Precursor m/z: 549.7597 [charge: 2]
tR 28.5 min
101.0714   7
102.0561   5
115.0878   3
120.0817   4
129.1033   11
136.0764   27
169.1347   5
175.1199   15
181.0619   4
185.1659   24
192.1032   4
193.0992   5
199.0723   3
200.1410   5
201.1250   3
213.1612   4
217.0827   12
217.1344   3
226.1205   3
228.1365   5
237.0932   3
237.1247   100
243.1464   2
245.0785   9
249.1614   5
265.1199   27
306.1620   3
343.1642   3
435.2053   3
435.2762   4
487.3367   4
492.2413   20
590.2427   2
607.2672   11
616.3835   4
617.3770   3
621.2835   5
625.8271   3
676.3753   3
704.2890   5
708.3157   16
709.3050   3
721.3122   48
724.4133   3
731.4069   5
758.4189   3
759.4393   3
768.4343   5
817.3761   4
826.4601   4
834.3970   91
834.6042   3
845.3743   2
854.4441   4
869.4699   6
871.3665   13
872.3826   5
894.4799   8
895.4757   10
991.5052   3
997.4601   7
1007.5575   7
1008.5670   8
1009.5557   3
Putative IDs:
#1 TYLNDWMR, very strong, 99%
Modifications: none; Elemental formula: C49H71N13O14S; Calculated monoisotopic mass: 1097.4964 Da; Error: +7.7 ppm; Explained intensity: 54%; Bond coverage: 5 of 7; Observed mass: 1097.505 Da; Order not fixed by the main ion series: N4-W6
Peak assignments:
101.0714   7 [?]
102.0561   5 [?]
115.0878   3 [?]
120.0817   4 [?]
129.1033   11 [?]
136.0764   27 [immonium Y]
169.1347   5 [?]
175.1199   15 [y1+]
181.0619   4 [?]
185.1659   24 [?]
192.1032   4 [?]
193.0992   5 [?]
199.0723   3 [?]
200.1410   5 [int. LN-CO]
201.1250   3 [?]
213.1612   4 [?]
217.0827   12 [?]
217.1344   3 [?]
226.1205   3 [?]
228.1365   5 [int. LN]
237.0932   3 [?]
237.1247   100 [a2+]
243.1464   2 [?]
245.0785   9 [?]
249.1614   5 [?]
265.1199   27 [b2+]
306.1620   3 [y2+]
343.1642   3 [int. LND]
435.2053   3 [?]
435.2762   4 [?]
487.3367   4 [?]
492.2413   20 [?]
590.2427   2 [b5-NH3+]
607.2672   11 [?]
616.3835   4 [?]
617.3770   3 [?]
621.2835   5 [?]
625.8271   3 [?]
676.3753   3 [?]
704.2890   5 [y5-NH3+]
708.3157   16 [?]
709.3050   3 [?]
721.3122   48 [y5+]
724.4133   3 [?]
731.4069   5 [?]
758.4189   3 [?]
759.4393   3 [?]
768.4343   5 [?]
817.3761   4 [y6-NH3+]
826.4601   4 [?]
834.3970   91 [y6+]
834.6042   3 [?]
845.3743   2 [?]
854.4441   4 [?]
869.4699   6 [?]
871.3665   13 [?]
872.3826   5 [?]
894.4799   8 [?]
895.4757   10 [?]
991.5052   3 [?]
997.4601   7 [y7+]
1007.5575   7 [?]
1008.5670   8 [?]
1009.5557   3 [?]
Probable second peptide in the scan: VIDESDALTNKLYDEIRAK/4 at m/z 549.04, with 213.16: b2+; 487.34: y4+; 616.38: y5+; 731.41: y6+; 1007.56: y8+

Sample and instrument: The sample is from Acididesulfobacillus acetoxydans. The sample: strain: DSM 29876; material: cells; medium: anoxic basal medium with glycerol and yeast extract; time: mid-exponential phase; treatment: nitrate as electron acceptor (20 mM nitrate). Peptides were produced with trypsin as the protease. The fragmentation method was HCD, and the measurements were made on Orbitrap Exploris 480.